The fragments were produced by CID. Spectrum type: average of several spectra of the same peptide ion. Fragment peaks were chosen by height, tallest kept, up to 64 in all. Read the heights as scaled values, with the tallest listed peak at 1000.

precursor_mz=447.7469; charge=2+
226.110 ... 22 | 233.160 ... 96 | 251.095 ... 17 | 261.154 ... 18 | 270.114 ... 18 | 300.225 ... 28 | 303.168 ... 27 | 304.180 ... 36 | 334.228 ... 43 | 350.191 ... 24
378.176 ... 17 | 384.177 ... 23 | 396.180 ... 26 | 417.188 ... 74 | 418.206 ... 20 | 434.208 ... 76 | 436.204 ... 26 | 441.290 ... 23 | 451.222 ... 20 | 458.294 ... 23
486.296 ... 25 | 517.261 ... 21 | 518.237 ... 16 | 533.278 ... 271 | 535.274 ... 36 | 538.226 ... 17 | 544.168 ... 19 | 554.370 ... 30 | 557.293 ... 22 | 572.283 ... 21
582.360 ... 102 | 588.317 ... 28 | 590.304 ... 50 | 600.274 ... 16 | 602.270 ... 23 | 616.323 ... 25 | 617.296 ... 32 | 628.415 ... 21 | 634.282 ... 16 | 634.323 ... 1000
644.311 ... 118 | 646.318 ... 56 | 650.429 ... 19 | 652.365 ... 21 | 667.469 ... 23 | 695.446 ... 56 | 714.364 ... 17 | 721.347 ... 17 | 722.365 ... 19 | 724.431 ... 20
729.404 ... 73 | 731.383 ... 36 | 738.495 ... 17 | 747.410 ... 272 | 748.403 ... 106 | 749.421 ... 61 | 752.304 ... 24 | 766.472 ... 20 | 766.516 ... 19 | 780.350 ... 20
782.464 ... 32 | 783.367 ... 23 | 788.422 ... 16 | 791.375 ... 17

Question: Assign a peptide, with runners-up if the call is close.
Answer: FLTVMQR
P(correct): 0.99

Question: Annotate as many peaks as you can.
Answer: 303.168 = y2 +QR | 434.208 = y3 +M | 533.278 = y4 +V | 634.323 = y5 +T | 747.410 = y6 +L | 261.154 = b2 +FL | 417.188 = y3-17 | 616.323 = y5-18 | 617.296 = y5-17 | 729.404 = y6-18 | 233.160 = a2 | 748.403 = y6 isotope

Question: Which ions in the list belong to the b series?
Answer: b2.

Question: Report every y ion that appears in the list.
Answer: y2, y3, y4, y5 and y6.

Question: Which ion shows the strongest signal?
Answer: The peak at m/z 634.323 is assigned to y5, which represents the last 5 residues (TVMQR), charge 1+.